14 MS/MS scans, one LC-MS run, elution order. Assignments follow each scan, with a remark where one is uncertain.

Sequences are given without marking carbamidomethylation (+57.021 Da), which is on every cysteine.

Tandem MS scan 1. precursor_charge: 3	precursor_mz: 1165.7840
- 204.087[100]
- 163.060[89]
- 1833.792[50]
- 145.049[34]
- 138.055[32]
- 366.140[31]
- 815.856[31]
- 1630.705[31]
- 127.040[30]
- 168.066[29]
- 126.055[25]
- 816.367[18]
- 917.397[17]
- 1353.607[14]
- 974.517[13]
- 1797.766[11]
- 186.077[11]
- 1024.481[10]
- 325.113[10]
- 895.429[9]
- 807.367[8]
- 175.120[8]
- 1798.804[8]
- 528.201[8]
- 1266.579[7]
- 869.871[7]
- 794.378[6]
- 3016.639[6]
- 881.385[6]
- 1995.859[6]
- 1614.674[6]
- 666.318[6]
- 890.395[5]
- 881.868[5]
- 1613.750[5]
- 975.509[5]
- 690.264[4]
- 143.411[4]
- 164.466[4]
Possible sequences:
1) N[+1864.6342]YSNQETGANDYVR (strong, 90%)
Monoisotopic mass: 3494.3361 Da; Intensity explained: 56%; Source protein: Acid phosphatase (AO090011000300, Q2U0U6); Measured neutral mass: 3494.330 Da
Marked peaks: 175.120 -> y1 | 666.318 -> y5 | 794.378 -> y7 | 895.429 -> y8 | 1024.481 -> y9 | 1266.579 -> y11 | 1353.607 -> y12 | 138.055 -> oxonium HexNAc fragment | 168.066 -> oxonium HexNAc-2H2O | 186.077 -> oxonium HexNAc-H2O | 204.087 -> oxonium HexNAc | 366.140 -> oxonium HexHexNAc | 528.201 -> oxonium Hex2HexNAc | 815.856 -> Y0^2 | 917.397 -> Y1^2 | 1630.705 -> Y0 | 1833.792 -> Y1

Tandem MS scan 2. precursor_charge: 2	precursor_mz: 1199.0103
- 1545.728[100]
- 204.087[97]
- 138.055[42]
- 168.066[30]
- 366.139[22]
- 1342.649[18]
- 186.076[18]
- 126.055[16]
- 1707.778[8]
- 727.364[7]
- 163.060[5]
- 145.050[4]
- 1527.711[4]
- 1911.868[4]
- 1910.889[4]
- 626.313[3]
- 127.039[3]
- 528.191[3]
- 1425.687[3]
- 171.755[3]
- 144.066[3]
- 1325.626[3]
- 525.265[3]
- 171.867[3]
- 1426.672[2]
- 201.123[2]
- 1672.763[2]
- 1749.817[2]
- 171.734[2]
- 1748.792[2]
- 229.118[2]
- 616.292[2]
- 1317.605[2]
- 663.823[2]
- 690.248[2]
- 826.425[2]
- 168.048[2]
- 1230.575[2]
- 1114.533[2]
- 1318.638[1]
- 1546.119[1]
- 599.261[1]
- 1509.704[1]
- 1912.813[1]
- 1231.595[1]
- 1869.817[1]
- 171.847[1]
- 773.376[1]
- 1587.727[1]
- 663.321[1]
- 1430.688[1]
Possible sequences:
1) DLSSN[+1054.3700]VTTGSYAK (strong, 90%)
Monoisotopic mass: 2396.0113 Da; Intensity explained: 80%; Source protein: glucan 1,4-alpha-glucosidase (AO090003000321, Q2ULP9); Measured neutral mass: 2396.006 Da
Marked peaks: 525.265 -> y5 | 626.313 -> y6 | 727.364 -> y7 | 826.425 -> y8 | 1114.533 -> y11 | 229.118 -> b2 | 616.292 -> b6 | 599.261 -> b6-NH3 | 201.123 -> a2 | 138.055 -> oxonium HexNAc fragment | 144.066 -> oxonium HexNAc fragment | 168.066 -> oxonium HexNAc-2H2O | 186.076 -> oxonium HexNAc-H2O | 204.087 -> oxonium HexNAc | 366.139 -> oxonium HexHexNAc | 528.191 -> oxonium Hex2HexNAc | 1342.649 -> Y0 | 1545.728 -> Y1 | 1748.792 -> Y2

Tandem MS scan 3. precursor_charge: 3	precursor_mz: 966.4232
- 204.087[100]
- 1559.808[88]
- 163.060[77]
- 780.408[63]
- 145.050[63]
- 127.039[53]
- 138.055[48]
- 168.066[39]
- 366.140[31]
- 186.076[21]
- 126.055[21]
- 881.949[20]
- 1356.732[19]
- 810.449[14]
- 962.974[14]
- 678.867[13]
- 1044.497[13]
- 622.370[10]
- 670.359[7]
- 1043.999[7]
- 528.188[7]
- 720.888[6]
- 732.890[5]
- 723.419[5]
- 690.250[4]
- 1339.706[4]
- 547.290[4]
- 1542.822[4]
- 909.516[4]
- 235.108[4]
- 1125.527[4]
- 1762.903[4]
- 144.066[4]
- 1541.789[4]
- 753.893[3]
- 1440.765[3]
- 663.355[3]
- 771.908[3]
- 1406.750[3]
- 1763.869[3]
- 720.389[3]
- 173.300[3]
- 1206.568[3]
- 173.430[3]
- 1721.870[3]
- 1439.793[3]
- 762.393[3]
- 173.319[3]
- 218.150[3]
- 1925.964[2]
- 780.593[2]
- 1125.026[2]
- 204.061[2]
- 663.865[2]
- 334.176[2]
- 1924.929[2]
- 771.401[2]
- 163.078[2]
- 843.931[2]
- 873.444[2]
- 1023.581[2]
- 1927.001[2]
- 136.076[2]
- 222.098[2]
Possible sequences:
1) YAVN[+1540.5285]VSTPAHVAK (strong, 90%)
Monoisotopic mass: 2896.2483 Da; Intensity explained: 64%; Source protein: DNA, SC005 (AO090005000347, Q2USP5); Measured neutral mass: 2896.248 Da
Marked peaks: 218.150 -> y2 | 622.370 -> y6 | 723.419 -> y7 | 810.449 -> y8 | 909.516 -> y9 | 235.108 -> b2 | 334.176 -> b3 | 547.290 -> b5 | 138.055 -> oxonium HexNAc fragment | 144.066 -> oxonium HexNAc fragment | 168.066 -> oxonium HexNAc-2H2O | 186.076 -> oxonium HexNAc-H2O | 204.087 -> oxonium HexNAc | 366.140 -> oxonium HexHexNAc | 528.188 -> oxonium Hex2HexNAc | 678.867 -> Y0^2 | 780.408 -> Y1^2 | 881.949 -> Y2^2 | 962.974 -> Y3^2 | 1043.999 -> Y4^2 | 1125.026 -> Y5^2 | 1356.732 -> Y0 | 1559.808 -> Y1 | 1762.903 -> Y2 | 1924.929 -> Y3 | 136.076 -> Imm-Y | 1044.497 -> Y4^2 M+1 | 1125.527 -> Y5^2 M+1

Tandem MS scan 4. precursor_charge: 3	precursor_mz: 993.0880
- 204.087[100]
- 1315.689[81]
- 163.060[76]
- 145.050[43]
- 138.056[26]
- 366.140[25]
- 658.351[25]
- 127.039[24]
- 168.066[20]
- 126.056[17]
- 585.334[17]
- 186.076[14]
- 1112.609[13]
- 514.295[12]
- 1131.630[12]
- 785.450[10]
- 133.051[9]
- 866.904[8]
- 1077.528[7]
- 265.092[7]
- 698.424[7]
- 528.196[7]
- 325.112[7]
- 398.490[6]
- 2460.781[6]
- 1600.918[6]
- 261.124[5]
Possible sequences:
1) AAN[+1864.6342]ASIAPEIR (strong, 90%)
Monoisotopic mass: 2976.2327 Da; Intensity explained: 60%; Source protein: pectinesterase (AO090020000404, Q2U4C1); Measured neutral mass: 2976.242 Da
Marked peaks: 514.295 -> y4 | 585.334 -> y5 | 698.424 -> y6 | 785.450 -> y7 | 138.056 -> oxonium HexNAc fragment | 168.066 -> oxonium HexNAc-2H2O | 186.076 -> oxonium HexNAc-H2O | 204.087 -> oxonium HexNAc | 366.140 -> oxonium HexHexNAc | 528.196 -> oxonium Hex2HexNAc | 658.351 -> Y1^2 | 1112.609 -> Y0 | 1315.689 -> Y1

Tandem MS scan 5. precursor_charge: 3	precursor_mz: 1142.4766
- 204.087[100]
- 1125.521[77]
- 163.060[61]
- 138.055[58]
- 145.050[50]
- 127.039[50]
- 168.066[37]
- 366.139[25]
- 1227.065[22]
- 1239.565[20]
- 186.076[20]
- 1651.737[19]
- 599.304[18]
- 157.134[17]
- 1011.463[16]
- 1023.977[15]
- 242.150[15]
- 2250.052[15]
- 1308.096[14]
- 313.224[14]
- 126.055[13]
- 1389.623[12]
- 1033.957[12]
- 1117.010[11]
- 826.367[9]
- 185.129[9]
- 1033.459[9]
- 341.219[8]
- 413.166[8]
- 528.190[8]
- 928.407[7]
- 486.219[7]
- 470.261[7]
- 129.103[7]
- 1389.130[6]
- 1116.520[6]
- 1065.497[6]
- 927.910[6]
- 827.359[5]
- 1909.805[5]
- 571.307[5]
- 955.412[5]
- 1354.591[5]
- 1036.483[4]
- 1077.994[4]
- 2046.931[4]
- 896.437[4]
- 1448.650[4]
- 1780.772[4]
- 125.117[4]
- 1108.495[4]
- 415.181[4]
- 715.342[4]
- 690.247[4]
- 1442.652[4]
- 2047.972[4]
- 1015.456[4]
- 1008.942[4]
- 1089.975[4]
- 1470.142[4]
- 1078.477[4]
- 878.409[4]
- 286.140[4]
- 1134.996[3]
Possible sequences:
1) AIGVEEPEADPTYYHNN[+1378.4757]K (strong, 90%)
Monoisotopic mass: 3424.4087 Da; Intensity explained: 56%; Source protein: Catalase B (catB, Q877A8); Measured neutral mass: 3424.408 Da
Marked peaks: 1036.483 -> y8 | 1448.650 -> y12 | 185.129 -> b2 | 242.150 -> b3 | 341.219 -> b4 | 470.261 -> b5 | 599.304 -> b6 | 896.437 -> b9 | 1011.463 -> b10 | 129.103 -> y1-H2O | 157.134 -> a2 | 313.224 -> a4 | 571.307 -> a6 | 138.055 -> oxonium HexNAc fragment | 168.066 -> oxonium HexNAc-2H2O | 186.076 -> oxonium HexNAc-H2O | 204.087 -> oxonium HexNAc | 366.139 -> oxonium HexHexNAc | 528.190 -> oxonium Hex2HexNAc | 1023.977 -> Y0^2 | 1125.521 -> Y1^2 | 1227.065 -> Y2^2 | 1470.142 -> Y5^2 | 2046.931 -> Y0 | 286.140 -> int GVE | 413.166 -> int PEAD | 415.181 -> int GVEE

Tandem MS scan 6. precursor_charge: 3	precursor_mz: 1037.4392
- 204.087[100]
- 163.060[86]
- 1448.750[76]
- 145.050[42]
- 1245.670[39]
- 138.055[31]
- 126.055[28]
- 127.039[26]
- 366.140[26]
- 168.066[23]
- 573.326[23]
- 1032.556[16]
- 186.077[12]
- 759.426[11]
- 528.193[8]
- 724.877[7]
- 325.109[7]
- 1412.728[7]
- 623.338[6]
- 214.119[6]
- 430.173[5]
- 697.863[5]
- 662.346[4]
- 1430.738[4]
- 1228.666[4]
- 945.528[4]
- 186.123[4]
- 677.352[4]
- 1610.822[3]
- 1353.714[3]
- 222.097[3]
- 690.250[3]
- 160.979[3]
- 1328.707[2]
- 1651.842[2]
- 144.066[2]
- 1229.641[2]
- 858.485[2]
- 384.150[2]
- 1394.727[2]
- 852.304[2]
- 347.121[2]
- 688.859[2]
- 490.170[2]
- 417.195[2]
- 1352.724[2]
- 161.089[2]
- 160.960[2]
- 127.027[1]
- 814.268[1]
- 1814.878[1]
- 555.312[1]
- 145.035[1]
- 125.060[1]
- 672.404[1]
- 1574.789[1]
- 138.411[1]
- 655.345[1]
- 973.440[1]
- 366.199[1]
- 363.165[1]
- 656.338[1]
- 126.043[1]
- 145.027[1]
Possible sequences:
1) N[+1864.6342]VSSVSVPSLEK (strong, 90%)
Monoisotopic mass: 3109.2954 Da; Intensity explained: 59%; Source protein: DNA, SC023 (AO090023000905, Q2UGB5); Measured neutral mass: 3109.296 Da
Marked peaks: 573.326 -> y5 | 759.426 -> y7 | 858.485 -> y8 | 945.528 -> y9 | 1032.556 -> y10 | 214.119 -> b2 | 555.312 -> y5-H2O | 655.345 -> b7-H2O | 186.123 -> a2 | 138.055 -> oxonium HexNAc fragment | 144.066 -> oxonium HexNAc fragment | 168.066 -> oxonium HexNAc-2H2O | 186.077 -> oxonium HexNAc-H2O | 204.087 -> oxonium HexNAc | 366.140 -> oxonium HexHexNAc | 528.193 -> oxonium Hex2HexNAc | 623.338 -> Y0^2 | 724.877 -> Y1^2 | 1245.670 -> Y0 | 1448.750 -> Y1 | 1651.842 -> Y2

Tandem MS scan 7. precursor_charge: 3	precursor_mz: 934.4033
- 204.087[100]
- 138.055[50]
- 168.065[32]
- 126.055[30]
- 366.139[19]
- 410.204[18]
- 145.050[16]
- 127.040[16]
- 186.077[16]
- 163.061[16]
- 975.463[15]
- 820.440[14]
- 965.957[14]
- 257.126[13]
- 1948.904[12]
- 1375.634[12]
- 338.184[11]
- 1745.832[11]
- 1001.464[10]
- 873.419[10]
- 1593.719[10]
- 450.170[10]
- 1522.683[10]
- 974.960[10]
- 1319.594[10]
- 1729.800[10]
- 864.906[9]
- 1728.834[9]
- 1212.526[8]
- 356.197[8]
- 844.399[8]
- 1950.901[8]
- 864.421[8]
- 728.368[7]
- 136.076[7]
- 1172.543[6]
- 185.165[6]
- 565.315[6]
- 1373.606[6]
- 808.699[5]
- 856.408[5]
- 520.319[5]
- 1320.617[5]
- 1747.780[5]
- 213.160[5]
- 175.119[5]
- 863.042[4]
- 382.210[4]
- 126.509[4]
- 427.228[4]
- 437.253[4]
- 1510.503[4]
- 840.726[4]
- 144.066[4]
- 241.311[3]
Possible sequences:
1) QGAVAFGN[+1054.3700]GTDYQVYR selected as M+1 (strong, 90%)
Monoisotopic mass: 2799.1869 Da; Intensity explained: 60%; Source protein: DNA, SC011 (AO090011000362, Q2U0N8); Measured neutral mass: 2800.188 Da (M+1 peak)
Marked peaks: 175.119 -> y1 | 338.184 -> y2 | 437.253 -> y3 | 565.315 -> y4 | 728.368 -> y5 | 1001.464 -> y8 | 1172.543 -> y10 | 1319.594 -> y11 | 257.126 -> b3 | 356.197 -> b4 | 427.228 -> b5 | 1373.606 -> y12-NH3 | 410.204 -> b5-NH3 | 138.055 -> oxonium HexNAc fragment | 144.066 -> oxonium HexNAc fragment | 168.065 -> oxonium HexNAc-2H2O | 186.077 -> oxonium HexNAc-H2O | 204.087 -> oxonium HexNAc | 366.139 -> oxonium HexHexNAc | 873.419 -> Y0^2 | 974.960 -> Y1^2 | 1745.832 -> Y0 | 1948.904 -> Y1 | 136.076 -> Imm-Y | 975.463 -> Y1^2 M+1

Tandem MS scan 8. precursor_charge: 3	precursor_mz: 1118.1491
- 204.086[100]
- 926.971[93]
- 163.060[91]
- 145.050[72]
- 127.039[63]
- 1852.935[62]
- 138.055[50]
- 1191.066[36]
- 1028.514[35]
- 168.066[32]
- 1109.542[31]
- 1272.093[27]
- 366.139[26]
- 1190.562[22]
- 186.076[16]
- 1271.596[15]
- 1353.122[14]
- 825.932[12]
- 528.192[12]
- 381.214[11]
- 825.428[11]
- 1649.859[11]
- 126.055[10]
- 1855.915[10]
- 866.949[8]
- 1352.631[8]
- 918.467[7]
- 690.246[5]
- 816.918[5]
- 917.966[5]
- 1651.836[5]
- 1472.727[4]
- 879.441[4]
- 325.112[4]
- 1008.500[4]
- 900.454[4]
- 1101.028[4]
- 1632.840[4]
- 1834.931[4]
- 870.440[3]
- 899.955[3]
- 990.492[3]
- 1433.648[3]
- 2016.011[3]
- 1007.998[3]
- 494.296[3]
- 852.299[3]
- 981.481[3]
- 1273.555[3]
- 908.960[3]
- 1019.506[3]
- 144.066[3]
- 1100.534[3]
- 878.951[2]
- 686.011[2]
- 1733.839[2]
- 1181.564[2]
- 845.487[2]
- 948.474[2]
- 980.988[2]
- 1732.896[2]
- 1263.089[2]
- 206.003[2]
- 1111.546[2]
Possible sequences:
1) LPEYTSN[+1702.5813]HTLISFK (strong, 90%)
Monoisotopic mass: 3351.4274 Da; Intensity explained: 61%; Source protein: Inactive AA13 family lytic polysaccharide monooxygenase (AA13, Q2U8Y3); Measured neutral mass: 3351.425 Da
Marked peaks: 381.214 -> y3 | 494.296 -> y4 | 845.487 -> y7 | 138.055 -> oxonium HexNAc fragment | 144.066 -> oxonium HexNAc fragment | 168.066 -> oxonium HexNAc-2H2O | 186.076 -> oxonium HexNAc-H2O | 204.086 -> oxonium HexNAc | 366.139 -> oxonium HexHexNAc | 528.192 -> oxonium Hex2HexNAc | 686.011 -> Y2^3 | 825.428 -> Y0^2 | 926.971 -> Y1^2 | 1028.514 -> Y2^2 | 1109.542 -> Y3^2 | 1190.562 -> Y4^2 | 1271.596 -> Y5^2 | 1649.859 -> Y0 | 1852.935 -> Y1 | 825.932 -> Y0^2 M+1 | 1191.066 -> Y4^2 M+1 | 1272.093 -> Y5^2 M+1

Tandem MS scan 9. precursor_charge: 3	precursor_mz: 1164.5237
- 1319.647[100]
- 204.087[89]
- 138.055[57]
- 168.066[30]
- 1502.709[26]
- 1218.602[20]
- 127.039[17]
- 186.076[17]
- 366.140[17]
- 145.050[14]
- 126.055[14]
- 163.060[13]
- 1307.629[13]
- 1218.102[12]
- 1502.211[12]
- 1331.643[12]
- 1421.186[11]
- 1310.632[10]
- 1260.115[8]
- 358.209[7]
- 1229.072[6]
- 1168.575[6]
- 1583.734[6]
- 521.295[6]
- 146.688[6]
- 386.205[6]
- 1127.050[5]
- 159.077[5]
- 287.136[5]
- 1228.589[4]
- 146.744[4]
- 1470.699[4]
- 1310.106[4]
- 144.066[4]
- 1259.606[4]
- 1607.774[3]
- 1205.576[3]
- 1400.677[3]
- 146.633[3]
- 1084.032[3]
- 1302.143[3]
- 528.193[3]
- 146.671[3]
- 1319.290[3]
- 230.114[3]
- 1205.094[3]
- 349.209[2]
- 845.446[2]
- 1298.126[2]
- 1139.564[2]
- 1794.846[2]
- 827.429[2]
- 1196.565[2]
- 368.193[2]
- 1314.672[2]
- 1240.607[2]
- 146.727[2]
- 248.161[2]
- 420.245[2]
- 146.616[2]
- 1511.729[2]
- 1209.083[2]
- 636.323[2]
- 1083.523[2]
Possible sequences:
1) TGAGVSTTGLWHYPASVN[+1054.3700]DTATTK selected as M+2 (strong, 90%)
Monoisotopic mass: 3488.5465 Da; Intensity explained: 72%; Source protein: DNA, SC005 (AO090005001484, Q2UPW2); Measured neutral mass: 3490.549 Da (M+2 peak)
Marked peaks: 248.161 -> y2 | 349.209 -> y3 | 420.245 -> y4 | 521.295 -> y5 | 636.323 -> y6 | 159.077 -> b2 | 230.114 -> b3 | 287.136 -> b4 | 386.205 -> b5 | 845.446 -> b10 | 1168.575 -> b12 | 1331.643 -> b13 | 368.193 -> b5-H2O | 827.429 -> b10-H2O | 358.209 -> a5 | 138.055 -> oxonium HexNAc fragment | 144.066 -> oxonium HexNAc fragment | 168.066 -> oxonium HexNAc-2H2O | 186.076 -> oxonium HexNAc-H2O | 204.087 -> oxonium HexNAc | 366.140 -> oxonium HexHexNAc | 528.193 -> oxonium Hex2HexNAc | 1218.102 -> Y0^2 | 1319.647 -> Y1^2 | 1421.186 -> Y2^2 | 1502.211 -> Y3^2 | 1218.602 -> Y0^2 M+1 | 1502.709 -> Y3^2 M+1

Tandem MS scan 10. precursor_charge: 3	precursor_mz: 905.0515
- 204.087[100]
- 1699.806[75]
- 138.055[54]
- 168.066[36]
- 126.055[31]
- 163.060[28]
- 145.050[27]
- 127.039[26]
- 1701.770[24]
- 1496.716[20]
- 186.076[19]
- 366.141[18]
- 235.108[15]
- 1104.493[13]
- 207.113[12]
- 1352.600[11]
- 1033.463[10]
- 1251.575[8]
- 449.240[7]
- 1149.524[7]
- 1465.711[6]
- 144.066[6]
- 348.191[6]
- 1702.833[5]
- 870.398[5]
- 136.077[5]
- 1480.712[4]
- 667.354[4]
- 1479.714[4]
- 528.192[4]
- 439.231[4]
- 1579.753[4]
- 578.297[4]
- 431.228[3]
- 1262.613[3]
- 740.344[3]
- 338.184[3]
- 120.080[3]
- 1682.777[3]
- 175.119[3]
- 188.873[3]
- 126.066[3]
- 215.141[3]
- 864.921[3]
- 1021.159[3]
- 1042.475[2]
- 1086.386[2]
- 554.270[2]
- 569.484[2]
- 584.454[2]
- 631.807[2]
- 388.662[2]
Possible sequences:
1) AYITFAYN[+1216.4229]NTYR (strong, 90%)
Monoisotopic mass: 2712.1324 Da; Intensity explained: 64%; Source protein: Carboxypeptidase (AO090012000706, Q2UC77); Measured neutral mass: 2712.133 Da
Marked peaks: 175.119 -> y1 | 338.184 -> y2 | 439.231 -> y3 | 1149.524 -> y9 | 1262.613 -> y10 | 631.807 -> y10^2 | 235.108 -> b2 | 348.191 -> b3 | 449.240 -> b4 | 667.354 -> b6 | 431.228 -> b4-H2O | 578.297 -> b5-H2O | 207.113 -> a2 | 138.055 -> oxonium HexNAc fragment | 144.066 -> oxonium HexNAc fragment | 168.066 -> oxonium HexNAc-2H2O | 186.076 -> oxonium HexNAc-H2O | 204.087 -> oxonium HexNAc | 366.141 -> oxonium HexHexNAc | 528.192 -> oxonium Hex2HexNAc | 1496.716 -> Y0 | 1699.806 -> Y1 | 215.141 -> int IT | 120.080 -> Imm-F | 136.077 -> Imm-Y

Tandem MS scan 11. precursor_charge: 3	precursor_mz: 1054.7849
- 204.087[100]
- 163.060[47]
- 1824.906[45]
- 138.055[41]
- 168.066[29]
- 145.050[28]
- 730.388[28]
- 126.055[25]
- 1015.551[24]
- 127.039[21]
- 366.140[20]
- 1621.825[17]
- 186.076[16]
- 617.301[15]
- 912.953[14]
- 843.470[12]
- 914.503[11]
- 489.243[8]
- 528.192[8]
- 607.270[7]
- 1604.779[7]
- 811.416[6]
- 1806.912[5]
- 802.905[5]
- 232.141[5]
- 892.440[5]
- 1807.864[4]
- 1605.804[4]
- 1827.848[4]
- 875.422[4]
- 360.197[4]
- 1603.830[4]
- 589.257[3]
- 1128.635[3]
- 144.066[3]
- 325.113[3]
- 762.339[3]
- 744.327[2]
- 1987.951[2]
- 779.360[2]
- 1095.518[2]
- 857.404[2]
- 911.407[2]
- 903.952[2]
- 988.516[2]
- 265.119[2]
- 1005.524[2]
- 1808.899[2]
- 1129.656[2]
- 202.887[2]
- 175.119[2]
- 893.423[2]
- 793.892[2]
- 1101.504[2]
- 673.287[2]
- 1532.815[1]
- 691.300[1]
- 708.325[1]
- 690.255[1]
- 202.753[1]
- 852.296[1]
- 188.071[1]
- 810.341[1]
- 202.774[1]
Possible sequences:
1) EYSN[+1540.5285]ITAILQEQGR (strong, 90%)
Monoisotopic mass: 3161.3393 Da; Intensity explained: 70%; Source protein: Ribonuclease T2 (rntB, P10281); Measured neutral mass: 3161.333 Da
Marked peaks: 175.119 -> y1 | 232.141 -> y2 | 360.197 -> y3 | 489.243 -> y4 | 617.301 -> y5 | 730.388 -> y6 | 843.470 -> y7 | 914.503 -> y8 | 1015.551 -> y9 | 1128.635 -> y10 | 607.270 -> b5 | 708.325 -> b6 | 779.360 -> b7 | 892.440 -> b8 | 1005.524 -> b9 | 589.257 -> b5-H2O | 691.300 -> b6-NH3 | 762.339 -> b7-NH3 | 875.422 -> b8-NH3 | 265.119 -> a2 | 138.055 -> oxonium HexNAc fragment | 144.066 -> oxonium HexNAc fragment | 168.066 -> oxonium HexNAc-2H2O | 186.076 -> oxonium HexNAc-H2O | 204.087 -> oxonium HexNAc | 366.140 -> oxonium HexHexNAc | 528.192 -> oxonium Hex2HexNAc | 811.416 -> Y0^2 | 912.953 -> Y1^2 | 1095.518 -> Y3^2 | 1621.825 -> Y0 | 1824.906 -> Y1

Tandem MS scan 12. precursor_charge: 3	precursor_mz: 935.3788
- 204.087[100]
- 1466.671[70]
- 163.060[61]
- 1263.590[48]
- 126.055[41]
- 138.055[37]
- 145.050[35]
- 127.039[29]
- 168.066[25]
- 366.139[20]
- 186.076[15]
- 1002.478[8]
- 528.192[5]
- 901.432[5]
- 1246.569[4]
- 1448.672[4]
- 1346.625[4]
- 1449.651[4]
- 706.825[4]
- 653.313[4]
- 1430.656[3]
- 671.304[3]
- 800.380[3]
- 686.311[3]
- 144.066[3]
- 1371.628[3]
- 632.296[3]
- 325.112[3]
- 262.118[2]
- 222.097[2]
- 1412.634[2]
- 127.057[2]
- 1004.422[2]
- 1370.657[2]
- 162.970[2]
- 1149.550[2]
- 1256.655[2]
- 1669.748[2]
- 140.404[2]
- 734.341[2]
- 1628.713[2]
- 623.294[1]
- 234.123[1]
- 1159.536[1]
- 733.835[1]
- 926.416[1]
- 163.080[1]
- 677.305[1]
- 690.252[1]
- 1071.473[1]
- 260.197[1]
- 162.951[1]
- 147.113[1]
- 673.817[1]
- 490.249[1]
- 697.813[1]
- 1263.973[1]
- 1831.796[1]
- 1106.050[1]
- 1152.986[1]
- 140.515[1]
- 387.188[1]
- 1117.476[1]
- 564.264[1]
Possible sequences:
1) N[+1540.5285]FTTFYDDLK (strong, 90%)
Monoisotopic mass: 2803.1104 Da; Intensity explained: 60%; Source protein: Acid phosphatase (AO090011000300, Q2U0U6); Measured neutral mass: 2803.115 Da
Marked peaks: 147.113 -> y1 | 260.197 -> y2 | 490.249 -> y4 | 653.313 -> y5 | 800.380 -> y6 | 901.432 -> y7 | 1002.478 -> y8 | 1149.550 -> y9 | 262.118 -> b2 | 1117.476 -> b9 | 234.123 -> a2 | 138.055 -> oxonium HexNAc fragment | 144.066 -> oxonium HexNAc fragment | 168.066 -> oxonium HexNAc-2H2O | 186.076 -> oxonium HexNAc-H2O | 204.087 -> oxonium HexNAc | 366.139 -> oxonium HexHexNAc | 528.192 -> oxonium Hex2HexNAc | 632.296 -> Y0^2 | 733.835 -> Y1^2 | 1263.590 -> Y0 | 1466.671 -> Y1 | 1669.748 -> Y2 | 1831.796 -> Y3 | 734.341 -> Y1^2 M+1

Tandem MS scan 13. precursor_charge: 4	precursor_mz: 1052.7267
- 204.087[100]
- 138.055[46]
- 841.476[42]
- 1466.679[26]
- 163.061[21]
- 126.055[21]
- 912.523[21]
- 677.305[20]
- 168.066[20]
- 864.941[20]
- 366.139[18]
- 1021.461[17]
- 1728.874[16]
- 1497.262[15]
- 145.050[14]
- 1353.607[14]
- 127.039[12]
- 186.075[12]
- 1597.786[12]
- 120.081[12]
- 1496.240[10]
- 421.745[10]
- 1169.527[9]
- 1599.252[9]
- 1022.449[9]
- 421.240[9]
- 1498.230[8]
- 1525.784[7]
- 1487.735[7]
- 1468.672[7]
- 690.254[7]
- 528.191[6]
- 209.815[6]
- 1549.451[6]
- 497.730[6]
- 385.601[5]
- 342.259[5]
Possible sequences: unknown
Measured neutral mass: 4206.878 Da

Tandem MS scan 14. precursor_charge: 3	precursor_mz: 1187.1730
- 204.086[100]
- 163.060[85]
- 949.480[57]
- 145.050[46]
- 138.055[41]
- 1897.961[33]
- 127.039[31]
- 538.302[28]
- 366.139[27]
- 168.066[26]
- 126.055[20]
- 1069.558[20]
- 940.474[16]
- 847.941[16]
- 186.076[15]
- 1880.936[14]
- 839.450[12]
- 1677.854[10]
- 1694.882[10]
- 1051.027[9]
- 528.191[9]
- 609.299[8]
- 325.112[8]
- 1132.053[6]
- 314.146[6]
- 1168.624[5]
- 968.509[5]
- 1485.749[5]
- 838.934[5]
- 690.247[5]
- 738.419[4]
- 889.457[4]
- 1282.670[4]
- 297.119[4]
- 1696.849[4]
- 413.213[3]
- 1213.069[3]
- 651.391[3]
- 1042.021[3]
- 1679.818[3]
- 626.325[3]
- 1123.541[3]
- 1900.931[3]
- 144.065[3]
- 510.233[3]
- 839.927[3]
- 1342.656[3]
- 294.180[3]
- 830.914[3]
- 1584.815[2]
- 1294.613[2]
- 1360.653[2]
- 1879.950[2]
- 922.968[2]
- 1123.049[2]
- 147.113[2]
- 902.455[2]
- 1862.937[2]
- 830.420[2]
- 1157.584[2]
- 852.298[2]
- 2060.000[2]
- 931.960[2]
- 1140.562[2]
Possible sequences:
1) QGQVN[+1864.6342]VTETSLPFFK (strong, 90%)
Monoisotopic mass: 3558.5017 Da; Intensity explained: 60%; Source protein: glucan 1,4-alpha-glucosidase (AO090003000321, Q2ULP9); Measured neutral mass: 3558.497 Da
Marked peaks: 147.113 -> y1 | 294.180 -> y2 | 538.302 -> y4 | 651.391 -> y5 | 738.419 -> y6 | 968.509 -> y8 | 1069.558 -> y9 | 1168.624 -> y10 | 1282.670 -> y11 | 314.146 -> b3 | 413.213 -> b4 | 626.325 -> b6 | 1157.584 -> b11 | 297.119 -> b3-NH3 | 510.233 -> b5-NH3 | 609.299 -> b6-NH3 | 1140.562 -> b11-NH3 | 138.055 -> oxonium HexNAc fragment | 144.065 -> oxonium HexNAc fragment | 168.066 -> oxonium HexNAc-2H2O | 186.076 -> oxonium HexNAc-H2O | 204.086 -> oxonium HexNAc | 366.139 -> oxonium HexHexNAc | 528.191 -> oxonium Hex2HexNAc | 847.941 -> Y0^2 | 949.480 -> Y1^2 | 1051.027 -> Y2^2 | 1132.053 -> Y3^2 | 1213.069 -> Y4^2 | 1694.882 -> Y0 | 1897.961 -> Y1

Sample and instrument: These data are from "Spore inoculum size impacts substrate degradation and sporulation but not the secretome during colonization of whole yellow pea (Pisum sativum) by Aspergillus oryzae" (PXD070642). Species in the dataset: Lathyrus oleraceus and Aspergillus oryzae RIB40. The sample: material: aqueous extract of colonized pea; time: 7 days; medium: whole yellow pea (solid-state fermentation). Proteins were proteolysed with trypsin. The experiment used Orbitrap Exploris 480 as its mass spectrometer.